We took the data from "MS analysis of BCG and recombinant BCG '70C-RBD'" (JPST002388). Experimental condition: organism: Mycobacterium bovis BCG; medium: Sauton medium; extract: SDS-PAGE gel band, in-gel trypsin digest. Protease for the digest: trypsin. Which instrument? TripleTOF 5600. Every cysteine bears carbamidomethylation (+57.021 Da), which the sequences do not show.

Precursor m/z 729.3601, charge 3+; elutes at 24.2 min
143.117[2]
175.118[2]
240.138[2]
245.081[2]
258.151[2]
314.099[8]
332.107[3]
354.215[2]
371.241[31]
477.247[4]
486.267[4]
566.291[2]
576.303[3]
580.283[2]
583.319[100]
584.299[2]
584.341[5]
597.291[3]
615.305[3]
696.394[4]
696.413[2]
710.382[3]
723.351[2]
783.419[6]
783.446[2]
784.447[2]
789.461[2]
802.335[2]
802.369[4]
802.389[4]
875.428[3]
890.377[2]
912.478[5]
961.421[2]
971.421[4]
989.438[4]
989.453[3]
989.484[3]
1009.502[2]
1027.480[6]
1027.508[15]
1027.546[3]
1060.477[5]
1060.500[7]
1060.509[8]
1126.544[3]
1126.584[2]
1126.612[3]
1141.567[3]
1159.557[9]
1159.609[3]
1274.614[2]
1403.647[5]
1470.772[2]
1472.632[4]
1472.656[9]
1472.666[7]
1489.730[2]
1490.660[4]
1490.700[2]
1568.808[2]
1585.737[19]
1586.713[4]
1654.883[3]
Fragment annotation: 583.32 (y5), 371.24 (y3), 1585.74 (b15-H2O), 1027.51 (y9), 1159.56 (b11), 1472.66 (b14-H2O), 314.10 (internal-DES-H2O), 1060.50 (b10), 912.48 (y8), 1403.65 (b13), 486.27 (b5), 1586.71 (b15-NH3), 1490.66 (b14), 971.42 (b9-H2O), 1141.57 (b11-H2O), 989.45 (b9), 875.43 (b8), 332.11 (internal-DES), 615.31 (b6), 597.29 (b6-H2O), 710.38 (b7-H2O), 696.41 (y6), 354.22 (y3-NH3), 783.45 (y7), 245.08 (internal-DE), 1126.58 (y10), 258.15 (b3), 143.12 (a2), 723.35 (precursor-H2O+++), 566.29 (y5-NH3), 175.12 (y1), 240.14 (b3-H2O), 1274.61 (b12), 1009.50 (y9-H2O)
Plausible peptides:
  VASVEELM[+15.9949]NAVDESIPDPVR (0.99)
PTMs: oxidation on M8
Chemical formula: C92H152N24O35S
Calculated mass: 2185.0573 Da
Error: +0.6 ppm
Share of listed intensity explained: 72%
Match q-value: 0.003
Measured neutral mass: 2185.058 Da
Stretches of unproven order: V1-S3, V4-E5, L7-M8, P16-D17, P18-V19